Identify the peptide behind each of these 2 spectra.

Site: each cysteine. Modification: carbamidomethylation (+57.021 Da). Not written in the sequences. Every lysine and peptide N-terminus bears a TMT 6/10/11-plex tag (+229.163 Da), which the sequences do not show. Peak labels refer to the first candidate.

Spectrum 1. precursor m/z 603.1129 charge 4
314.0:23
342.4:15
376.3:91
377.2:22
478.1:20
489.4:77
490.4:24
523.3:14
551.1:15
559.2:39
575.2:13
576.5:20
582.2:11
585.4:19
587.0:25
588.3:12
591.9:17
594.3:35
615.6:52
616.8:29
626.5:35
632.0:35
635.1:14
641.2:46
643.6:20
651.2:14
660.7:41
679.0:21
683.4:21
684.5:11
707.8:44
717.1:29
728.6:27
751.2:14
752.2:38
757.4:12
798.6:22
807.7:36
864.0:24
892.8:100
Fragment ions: y1 (376.3); y2 (489.4); y3 (626.5); y3++ (314.0); y4 (683.4); y4++ (342.4); b3 (575.2); b6++ (559.2); b7++ (615.6); b9++ (728.6); b10++ (757.4); b11++ (807.7); b12++ (864.0); b13++ (892.8); b14+++ (641.2); b15+++ (679.0); b11-H2O++ (798.6); y1 isotope (377.2); y2 isotope (490.4); y4 isotope (684.5)
Peptide candidates:
#1 DTELAKLPEGTLGHIK, 99%
Organism: Homo sapiens

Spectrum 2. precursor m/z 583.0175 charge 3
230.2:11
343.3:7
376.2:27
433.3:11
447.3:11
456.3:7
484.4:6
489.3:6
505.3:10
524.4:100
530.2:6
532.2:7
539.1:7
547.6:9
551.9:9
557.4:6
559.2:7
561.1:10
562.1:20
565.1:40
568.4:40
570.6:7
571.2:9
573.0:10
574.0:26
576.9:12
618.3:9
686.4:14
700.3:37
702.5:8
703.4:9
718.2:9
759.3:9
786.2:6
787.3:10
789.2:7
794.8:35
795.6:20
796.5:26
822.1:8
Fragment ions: y1 (376.2); y2 (505.3); y3 (618.3); y7++ (524.4); b1 (343.3); b2 (456.3); b4 (700.3); b5 (787.3); b8++ (565.1); b10++ (686.4); y8-H2O++ (573.0); a3 (557.4)
Peptide candidates:
#1 LLEDSVSRLEK, 90%
Organism: Homo sapiens

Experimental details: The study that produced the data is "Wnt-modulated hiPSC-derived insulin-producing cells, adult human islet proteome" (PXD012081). Source species: Homo sapiens. Sample conditions: run type: fraction series; material: hiPSC-derived pancreatic endocrine cells and adult pancreatic islets (mixed in TMT pool); extract: basic pH reversed-phase peptide fraction. The peptides come from proteins digested with trypsin. For these measurements the instrument was Orbitrap Fusion and fragmentation was done by CID. Fragment m/z values are accurate only to about 0.5.